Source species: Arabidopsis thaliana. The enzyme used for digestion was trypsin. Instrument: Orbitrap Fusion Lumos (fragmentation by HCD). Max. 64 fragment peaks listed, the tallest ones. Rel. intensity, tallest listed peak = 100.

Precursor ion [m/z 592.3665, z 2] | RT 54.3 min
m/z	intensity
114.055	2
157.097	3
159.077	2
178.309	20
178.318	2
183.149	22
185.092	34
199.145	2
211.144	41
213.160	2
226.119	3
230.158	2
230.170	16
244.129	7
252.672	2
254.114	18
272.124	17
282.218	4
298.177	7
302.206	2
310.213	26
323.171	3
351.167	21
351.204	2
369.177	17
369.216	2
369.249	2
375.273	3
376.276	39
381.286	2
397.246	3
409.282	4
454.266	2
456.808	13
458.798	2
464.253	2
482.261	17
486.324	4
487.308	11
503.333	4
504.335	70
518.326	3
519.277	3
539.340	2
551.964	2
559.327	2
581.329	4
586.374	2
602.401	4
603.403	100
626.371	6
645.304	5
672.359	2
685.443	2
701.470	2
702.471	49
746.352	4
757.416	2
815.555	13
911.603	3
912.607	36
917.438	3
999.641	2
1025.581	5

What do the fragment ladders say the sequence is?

The precursor has m/z 592.3665 and charge 2+, which gives a neutral mass of 1182.718 Da.

In the y series, reading runs from the C-terminus and begins at water plus a proton (19.018):
y1 376.276: +357.258 = K(+229.16)
y2 504.335: +128.059 = Q
y3 603.403: +99.068 = V
y4 702.471: +99.068 = V
y5 815.555: +113.084 = L/I
y6 912.607: +97.052 = P
y7 999.641: +87.034 = S
Delta mass, final y ion to intact peptide (MH+): 184.08 = a gap, perhaps P + S

Starting from a proton (1.007), the b series reads from the N-terminus:
b1 114.055: +113.048 = A with the terminal +42.01
b2 185.092: +71.037 = A
b3 272.124: +87.032 = S
b4 369.177: +97.053 = P
b5 482.261: +113.084 = L/I
b6 581.329: +99.068 = V
The whole peptide (MH+ - H2O) lies 584.39 above the last b ion, matching a gap, not read here

Answer: the peptide is (ac)-AASPLVVQK(tmt), with calculated mass 1182.718 Da. Note that the steps do not separate L from I.

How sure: 99%
Peak assignments: 114.055 -> b1+ | 157.097 -> a2+ | 159.077 -> internal AS | 183.149 -> internal PL-CO | 185.092 -> b2+ | 199.145 -> internal VV | 211.144 -> internal PL | 213.160 -> internal LV | 230.170 -> whole tag | 244.129 -> a3+ | 254.114 -> b3-H2O+ | 272.124 -> b3+ | 298.177 -> internal SPL | 310.213 -> internal PLV | 351.167 -> b4-H2O+ | 369.177 -> b4+ | 369.216 -> internal ASPL | 376.276 -> y1+ | 397.246 -> internal SPLV | 409.282 -> internal PLVV | 454.266 -> a5+ | 456.808 -> y6++ | 464.253 -> b5-H2O+ | 482.261 -> b5+ | 486.324 -> y2-H2O+ | 487.308 -> y2-NH3+ | 504.335 -> y2+ | 581.329 -> b6+ | 586.374 -> y3-NH3+ | 603.403 -> y3+ | 685.443 -> y4-NH3+ | 702.471 -> y4+ | 815.555 -> y5+ | 912.607 -> y6+ | 999.641 -> y7+
Another precursor seems to contribute: (tmt)-GDENTIC(cam)MSYK(tmt)/3 at m/z 592.63, with 539.340 -> y2+ | 626.371 -> y3+ | 645.304 -> b4+ | 746.352 -> b5+ | 757.416 -> y4+ | 917.438 -> y5+